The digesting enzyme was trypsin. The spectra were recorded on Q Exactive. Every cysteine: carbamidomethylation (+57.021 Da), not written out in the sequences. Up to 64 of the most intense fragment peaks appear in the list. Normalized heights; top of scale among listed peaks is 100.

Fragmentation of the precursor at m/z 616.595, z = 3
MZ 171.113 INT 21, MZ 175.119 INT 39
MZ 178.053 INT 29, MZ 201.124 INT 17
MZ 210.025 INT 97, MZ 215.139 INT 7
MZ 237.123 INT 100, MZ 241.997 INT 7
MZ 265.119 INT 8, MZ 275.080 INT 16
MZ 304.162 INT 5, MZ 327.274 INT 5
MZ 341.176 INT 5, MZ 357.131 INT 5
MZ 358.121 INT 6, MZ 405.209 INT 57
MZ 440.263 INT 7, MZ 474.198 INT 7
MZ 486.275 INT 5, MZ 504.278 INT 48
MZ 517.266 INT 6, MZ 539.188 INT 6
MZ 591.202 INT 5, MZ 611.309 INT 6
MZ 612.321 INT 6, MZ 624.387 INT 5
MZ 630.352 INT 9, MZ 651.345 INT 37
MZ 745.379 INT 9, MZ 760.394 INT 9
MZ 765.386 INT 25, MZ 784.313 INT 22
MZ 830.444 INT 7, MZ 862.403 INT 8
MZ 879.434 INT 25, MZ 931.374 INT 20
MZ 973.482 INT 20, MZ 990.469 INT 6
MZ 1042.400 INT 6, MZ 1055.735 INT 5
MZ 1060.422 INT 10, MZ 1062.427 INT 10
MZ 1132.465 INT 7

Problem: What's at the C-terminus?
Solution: The residue is arginine (R).

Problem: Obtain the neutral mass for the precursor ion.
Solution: Applying (m/z − 1.00728) × 3 yields 1846.763 Da.

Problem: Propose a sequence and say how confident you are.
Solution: TYGGCMGNQNNFVTER
Assignment confidence: 99%
Could also be: none

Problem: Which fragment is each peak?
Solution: 175.119 [y1]; 201.124 [int VT]; 237.123 [a2]; 265.119 [b2]; 275.080 [int GGC]; 304.162 [y2]; 405.209 [y3]; 504.278 [y4]; 539.188 [b5]; 651.345 [y5]; 765.386 [y6]; 862.403 [y7-17]; 879.434 [y7]; 990.469 [y8-17]

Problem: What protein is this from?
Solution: Protein AMBP (LOC100136563, A0A1S3LTN7), residues 264 to 279 (shared; other genes: 2).

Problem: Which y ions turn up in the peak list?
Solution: y1, y2, y3, y4, y5, y6 and y7.